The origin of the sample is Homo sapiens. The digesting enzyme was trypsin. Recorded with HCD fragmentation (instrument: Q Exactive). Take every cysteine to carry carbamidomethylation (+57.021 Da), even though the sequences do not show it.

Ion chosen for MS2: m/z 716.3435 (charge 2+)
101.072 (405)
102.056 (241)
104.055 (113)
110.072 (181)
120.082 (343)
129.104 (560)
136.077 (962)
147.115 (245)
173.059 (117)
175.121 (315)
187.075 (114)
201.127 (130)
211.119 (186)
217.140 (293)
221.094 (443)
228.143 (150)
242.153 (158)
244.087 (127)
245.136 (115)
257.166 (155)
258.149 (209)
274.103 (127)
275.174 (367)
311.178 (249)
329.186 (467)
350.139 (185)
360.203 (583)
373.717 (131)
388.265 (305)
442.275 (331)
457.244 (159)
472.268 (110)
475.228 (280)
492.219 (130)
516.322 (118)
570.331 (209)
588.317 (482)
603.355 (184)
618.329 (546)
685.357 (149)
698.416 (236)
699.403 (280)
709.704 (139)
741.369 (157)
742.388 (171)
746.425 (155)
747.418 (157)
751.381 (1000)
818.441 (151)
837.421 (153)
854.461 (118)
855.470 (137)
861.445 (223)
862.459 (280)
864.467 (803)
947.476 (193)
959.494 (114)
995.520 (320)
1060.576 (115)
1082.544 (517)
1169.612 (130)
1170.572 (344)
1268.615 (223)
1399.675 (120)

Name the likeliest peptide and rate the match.
YGESMLYLDGQR, probability 0.99

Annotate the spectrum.
175.121 is y(1); 360.203 is y(3); 475.228 is y(4); 588.317 is y(5); 751.381 is y(6); 864.467 is y(7); 1082.544 is y(9); 1268.615 is y(11); 221.094 is b(2); 350.139 is b(3); 101.072 is imm Q; 102.056 is imm E; 104.055 is imm M; 136.077 is imm Y

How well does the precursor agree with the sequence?
Calculation gives m/z 716.3323, hence an error of +15.7 ppm.